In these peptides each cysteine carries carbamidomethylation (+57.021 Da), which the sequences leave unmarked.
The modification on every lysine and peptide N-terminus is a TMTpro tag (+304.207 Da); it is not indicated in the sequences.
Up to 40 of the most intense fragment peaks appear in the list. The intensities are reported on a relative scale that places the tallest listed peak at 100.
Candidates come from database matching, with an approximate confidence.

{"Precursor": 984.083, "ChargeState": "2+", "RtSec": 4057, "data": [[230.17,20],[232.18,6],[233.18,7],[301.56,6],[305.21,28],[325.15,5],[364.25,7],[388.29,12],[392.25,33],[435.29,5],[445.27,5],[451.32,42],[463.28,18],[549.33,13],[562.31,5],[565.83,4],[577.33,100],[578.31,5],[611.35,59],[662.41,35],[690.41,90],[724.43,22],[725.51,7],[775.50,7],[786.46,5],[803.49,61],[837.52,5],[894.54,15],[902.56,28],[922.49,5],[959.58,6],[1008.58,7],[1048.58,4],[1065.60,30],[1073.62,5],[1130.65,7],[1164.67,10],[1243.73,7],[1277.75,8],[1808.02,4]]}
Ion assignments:
577.33  b3
690.41  b4
803.49  b5
611.35  y2
451.32  y1
662.41  a4
392.25  b1
1065.60  y7
305.21  tag ion
902.56  b6
724.43  y3
463.28  b2
894.54  y5
549.33  a3
1164.67  y8
1277.75  y9
1243.73  b10
1130.65  b9
364.25  a1
1008.58  y6
775.50  a5
959.58  b7
786.46  b5-NH3
837.52  y4
435.29  a2
445.27  b2-H2O
1073.62  b8
1048.58  y7-NH3
First choice: SANILVGNGLICK, probability 0.99
Calculated monoisotopic mass: 1966.1531 Da
Share of listed intensity explained: 88%
Backbone bonds with an ion: 12 of 12
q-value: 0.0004
Protein match: Tyrosine-protein kinase Fyn (Fyn, Q62844)
Location: 393-405
Protein's organism: Rattus norvegicus
Measured neutral mass: 1966.151 Da
Residues whose order the peaks leave open: none

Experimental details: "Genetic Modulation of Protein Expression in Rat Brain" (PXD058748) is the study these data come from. Material from Rattus norvegicus was analysed. Digestion: trypsin. MS instrument: Orbitrap Fusion | fragmentation: HCD.